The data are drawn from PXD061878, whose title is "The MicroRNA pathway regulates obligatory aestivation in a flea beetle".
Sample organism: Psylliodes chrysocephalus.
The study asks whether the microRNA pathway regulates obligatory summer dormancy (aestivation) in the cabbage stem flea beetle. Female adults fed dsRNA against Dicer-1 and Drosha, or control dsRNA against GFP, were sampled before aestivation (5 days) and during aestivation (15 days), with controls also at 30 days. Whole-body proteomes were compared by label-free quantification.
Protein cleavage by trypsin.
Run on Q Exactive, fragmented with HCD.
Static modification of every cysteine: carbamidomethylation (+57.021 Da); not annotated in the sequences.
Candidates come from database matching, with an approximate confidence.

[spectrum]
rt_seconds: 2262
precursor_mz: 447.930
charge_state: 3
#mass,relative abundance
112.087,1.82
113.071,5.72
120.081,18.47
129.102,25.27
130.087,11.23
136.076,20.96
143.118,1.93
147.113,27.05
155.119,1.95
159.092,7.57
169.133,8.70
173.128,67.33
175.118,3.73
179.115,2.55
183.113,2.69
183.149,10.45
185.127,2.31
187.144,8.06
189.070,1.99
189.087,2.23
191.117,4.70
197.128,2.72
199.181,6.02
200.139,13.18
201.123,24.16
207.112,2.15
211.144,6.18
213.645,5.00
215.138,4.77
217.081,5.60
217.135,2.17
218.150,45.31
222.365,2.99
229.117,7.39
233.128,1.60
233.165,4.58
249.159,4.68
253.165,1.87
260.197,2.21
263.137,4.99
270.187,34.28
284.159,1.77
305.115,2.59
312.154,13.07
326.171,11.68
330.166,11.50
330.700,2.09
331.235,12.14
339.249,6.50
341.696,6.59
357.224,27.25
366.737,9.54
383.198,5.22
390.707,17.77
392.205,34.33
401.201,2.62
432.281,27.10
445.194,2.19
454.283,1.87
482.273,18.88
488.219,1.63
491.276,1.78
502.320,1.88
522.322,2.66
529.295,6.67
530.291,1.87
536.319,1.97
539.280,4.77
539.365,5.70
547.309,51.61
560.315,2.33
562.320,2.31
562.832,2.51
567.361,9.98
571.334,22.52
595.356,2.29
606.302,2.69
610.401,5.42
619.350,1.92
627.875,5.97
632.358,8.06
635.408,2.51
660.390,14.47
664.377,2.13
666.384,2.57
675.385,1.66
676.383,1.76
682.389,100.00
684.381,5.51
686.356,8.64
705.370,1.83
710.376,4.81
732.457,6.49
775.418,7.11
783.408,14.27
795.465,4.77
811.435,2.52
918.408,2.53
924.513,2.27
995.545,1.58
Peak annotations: 147.113 y1 | 218.150 y2 | 331.235 y3 | 432.281 y4 | 547.309 y5 | 660.390 y6 | 330.700 y6^2 | 775.418 y7 | 571.334 y10^2 | 627.875 y11^2 | 201.123 b2 | 357.224 b3 | 179.115 b3^2 | 567.361 b5 | 682.389 b6 | 341.696 b6^2 | 795.465 b7 | 129.102 y1-H2O | 130.087 y1-NH3 | 200.139 y2-H2O | 529.295 y5-H2O | 183.113 b2-H2O | 664.377 b6-H2O | 173.128 a2 | 539.365 a5 | 183.149 PL-CO internal | 185.127 IA internal | 187.144 TI-CO internal | 189.087 DT-CO internal | 197.128 TI-H2O internal | 211.144 PL internal | 215.138 TI internal | 217.081 DT internal | 229.117 LD internal | 312.154 IDT-H2O internal | 326.171 PLD internal | 330.166 IDT internal | 401.201 DTIA internal | 445.194 DIDT internal | 482.273 RPLD internal | 112.087 R-NH3 immonium
Plausible peptides:
#1 SLRPLDIDTIAK, probability 99%
Calculated monoisotopic mass: 1340.7664 Da
Share of listed intensity explained: 66%
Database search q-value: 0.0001
Protein: Pyruvate dehydrogenase E1 component subunit beta (PSYICH_LOCUS291, A0A9P0CI83)
Residues: 270-281
Protein's organism: Psylliodes chrysocephalus
Residues whose order the peaks leave open: P4-L5